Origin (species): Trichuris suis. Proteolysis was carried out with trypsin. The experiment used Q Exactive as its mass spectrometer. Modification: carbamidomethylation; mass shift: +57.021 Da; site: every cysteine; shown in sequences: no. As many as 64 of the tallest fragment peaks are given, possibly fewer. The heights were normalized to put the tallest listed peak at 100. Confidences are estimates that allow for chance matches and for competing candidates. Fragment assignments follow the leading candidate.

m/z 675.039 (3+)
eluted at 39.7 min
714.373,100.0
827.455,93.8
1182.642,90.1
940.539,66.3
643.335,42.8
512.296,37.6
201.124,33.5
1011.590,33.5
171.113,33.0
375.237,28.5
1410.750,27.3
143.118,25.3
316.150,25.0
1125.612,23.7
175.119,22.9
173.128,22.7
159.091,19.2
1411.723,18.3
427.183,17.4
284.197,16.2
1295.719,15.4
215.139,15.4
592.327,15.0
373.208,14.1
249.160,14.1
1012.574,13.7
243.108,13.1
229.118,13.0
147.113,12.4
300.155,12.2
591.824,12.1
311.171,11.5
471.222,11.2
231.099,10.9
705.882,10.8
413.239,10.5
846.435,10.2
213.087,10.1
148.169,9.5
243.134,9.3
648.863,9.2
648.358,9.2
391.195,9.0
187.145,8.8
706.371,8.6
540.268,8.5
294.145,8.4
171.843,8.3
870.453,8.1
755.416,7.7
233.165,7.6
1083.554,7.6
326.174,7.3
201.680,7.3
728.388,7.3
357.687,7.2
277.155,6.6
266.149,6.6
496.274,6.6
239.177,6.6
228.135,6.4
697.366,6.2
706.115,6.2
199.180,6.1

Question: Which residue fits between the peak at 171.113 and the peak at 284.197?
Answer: Gap of 113.084 observed, consistent with residue mass 113.084 for leucine or isoleucine (L/I).

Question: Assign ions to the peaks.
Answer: 175.119 y1+; 375.237 y3+; 512.296 y4+; 643.335 y5+; 714.373 y6+; 357.687 y6++; 827.455 y7+; 940.539 y8+; 1011.590 y9+; 1125.612 y10+; 1182.642 y11+; 591.824 y11++; 1295.719 y12+; 648.358 y12++; 1410.750 y13+; 705.882 y13++; 755.416 y14++; 870.453 y16++; 171.113 b2+; 284.197 b3+; 413.239 b4+; 728.388 b7+; 1083.554 b11+; 697.366 y13-NH3++; 496.274 b5-H2O+; 143.118 a2+; 173.128 TV-CO internal; 201.124 TV internal; 213.087 Q(deam)T-H2O internal; 215.139 IQ(deam)-CO internal; 229.118 DI internal; 231.099 Q(deam)T internal; 243.108 GNA internal; 243.134 IQ(deam) internal; 300.155 GIQ(deam) internal; 316.150 TVD internal; 592.327 y11++ iso1; 648.863 y12++ iso1

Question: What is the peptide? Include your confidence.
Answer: LGIQ(deam)TVDIGNALLAMHSIR
Match confidence: 0.99
Alternatives: -

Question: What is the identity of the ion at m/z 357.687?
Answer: The ion observed at m/z 357.687 is y6++. It represents the last 6 residues (AMHSIR), charge 2+.

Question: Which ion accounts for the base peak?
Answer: m/z 714.373: y6+, the last 6 residues (AMHSIR), charge 1+.

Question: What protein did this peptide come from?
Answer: Aspartyl aminopeptidase (M514_06075, A0A085NKB6), residues 409 to 427; the same sequence is also encoded elsewhere (other genes: 1).

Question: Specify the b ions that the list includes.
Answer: b2, b3, b4, b7 and b11.